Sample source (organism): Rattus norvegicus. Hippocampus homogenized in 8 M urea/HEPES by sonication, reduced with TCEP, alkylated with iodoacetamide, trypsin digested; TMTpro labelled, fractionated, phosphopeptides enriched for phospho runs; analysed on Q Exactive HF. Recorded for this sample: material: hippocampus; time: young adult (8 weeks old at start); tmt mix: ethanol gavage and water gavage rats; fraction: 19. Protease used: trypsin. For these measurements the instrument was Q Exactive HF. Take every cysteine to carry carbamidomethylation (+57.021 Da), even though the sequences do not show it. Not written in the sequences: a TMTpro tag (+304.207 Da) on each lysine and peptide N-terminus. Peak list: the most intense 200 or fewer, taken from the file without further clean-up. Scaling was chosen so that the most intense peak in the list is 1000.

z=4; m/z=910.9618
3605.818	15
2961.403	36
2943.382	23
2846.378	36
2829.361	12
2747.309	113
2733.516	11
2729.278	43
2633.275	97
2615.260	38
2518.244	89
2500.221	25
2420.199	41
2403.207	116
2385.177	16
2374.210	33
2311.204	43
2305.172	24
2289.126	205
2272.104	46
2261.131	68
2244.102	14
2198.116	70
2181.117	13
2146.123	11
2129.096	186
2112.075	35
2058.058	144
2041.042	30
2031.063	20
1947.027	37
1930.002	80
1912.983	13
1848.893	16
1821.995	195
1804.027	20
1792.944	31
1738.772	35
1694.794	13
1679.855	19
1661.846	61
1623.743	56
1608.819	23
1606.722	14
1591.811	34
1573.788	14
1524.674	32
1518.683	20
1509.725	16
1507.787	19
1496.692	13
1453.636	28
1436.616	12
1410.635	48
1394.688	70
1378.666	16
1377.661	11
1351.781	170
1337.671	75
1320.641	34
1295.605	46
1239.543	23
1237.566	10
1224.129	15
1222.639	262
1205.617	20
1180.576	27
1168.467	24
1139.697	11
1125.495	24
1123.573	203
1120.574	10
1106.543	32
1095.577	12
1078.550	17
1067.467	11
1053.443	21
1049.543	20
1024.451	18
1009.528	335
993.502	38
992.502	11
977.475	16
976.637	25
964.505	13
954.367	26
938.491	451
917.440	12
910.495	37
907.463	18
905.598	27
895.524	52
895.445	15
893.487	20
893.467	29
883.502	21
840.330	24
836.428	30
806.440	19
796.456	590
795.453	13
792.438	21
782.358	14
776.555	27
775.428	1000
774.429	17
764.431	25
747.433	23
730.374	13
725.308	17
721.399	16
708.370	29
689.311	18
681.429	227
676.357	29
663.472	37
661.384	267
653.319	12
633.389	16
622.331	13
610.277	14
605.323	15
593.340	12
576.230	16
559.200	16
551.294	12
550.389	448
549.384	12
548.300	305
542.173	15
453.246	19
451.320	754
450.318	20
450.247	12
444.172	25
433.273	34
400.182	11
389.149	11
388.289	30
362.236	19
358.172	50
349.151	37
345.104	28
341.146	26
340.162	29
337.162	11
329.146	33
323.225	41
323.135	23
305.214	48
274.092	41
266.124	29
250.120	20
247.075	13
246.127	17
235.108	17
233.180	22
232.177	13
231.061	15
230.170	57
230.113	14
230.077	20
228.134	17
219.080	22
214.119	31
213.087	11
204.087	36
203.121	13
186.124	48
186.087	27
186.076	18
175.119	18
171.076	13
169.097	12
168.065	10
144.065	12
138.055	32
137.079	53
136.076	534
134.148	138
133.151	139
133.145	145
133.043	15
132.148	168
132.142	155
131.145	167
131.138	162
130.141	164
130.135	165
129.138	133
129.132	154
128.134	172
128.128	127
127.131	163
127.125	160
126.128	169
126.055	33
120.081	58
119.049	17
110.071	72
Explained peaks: 451.320 y1, 550.389 y2, 681.429 y3, 796.456 y4, 895.524 y5, 1848.893 y13, 2518.244 y20, 362.236 b1, 433.273 b2, 548.300 b3, 661.384 b4, 775.428 b5, 938.491 b6, 1009.528 b7, 1123.573 b8, 1222.639 b9, 1337.671 b10, 1394.688 b11, 1608.819 b13, 1679.855 b14, 1792.944 b15, 1930.002 b16, 2058.058 b17, 2129.096 b18, 2289.126 b19, 1694.794 y12-NH3, 992.502 b7-NH3, 1106.543 b8-NH3, 1205.617 b9-NH3, 1320.641 b10-NH3, 1377.661 b11-NH3, 1661.846 b14-H2O, 1912.983 b16-NH3, 2041.042 b17-NH3, 2112.075 b18-NH3, 2272.104 b19-NH3, 2385.177 b20-NH3, 2500.221 b21-NH3, 2615.260 b22-NH3, 2729.278 b23-NH3, 2943.382 b25-NH3, 633.389 a4, 747.433 a5, 910.495 a6, 1095.577 a8, 2261.131 a19, 186.087 internal AN, 186.124 internal NV-CO, 214.119 internal NV, 219.080 internal DM-CO, 228.134 internal IN, 230.077 internal DN, 231.061 internal DD, 235.108 internal YA, 247.075 internal DM, 266.124 internal HQ, 329.146 internal NVD, 337.162 internal HQA, 345.104 internal DDN, 349.151 internal NYA, 389.149 internal CID, 400.182 internal ANVD, 444.172 internal DDNV, 450.247 internal ALHQ, 110.071 imm(H), 133.043 imm(C(cam)), 136.076 imm(Y), 305.214 cleaved tag, 126.128 tag reporter, 127.125 tag reporter, 127.131 tag reporter, 128.128 tag reporter, 128.134 tag reporter, 129.132 tag reporter, 129.138 tag reporter, 130.135 tag reporter, 130.141 tag reporter, 131.138 tag reporter, 131.145 tag reporter, 132.142 tag reporter, 132.148 tag reporter, 133.145 tag reporter, 133.151 tag reporter, 134.148 tag reporter, 137.079 imm(Y) 13C, 1378.666 b11-NH3 13C
First choice: GADINYANVDGLTALHQACIDDNVDMVK (prob. 99%)
Chemical formula: C143[13C]14H252N38[15N]4O52S2
Theoretical neutral mass: 3639.8158 Da
Backbone bonds with an ion: 23 of 27
Residues whose order the peaks leave open: L12-T13, I20-N23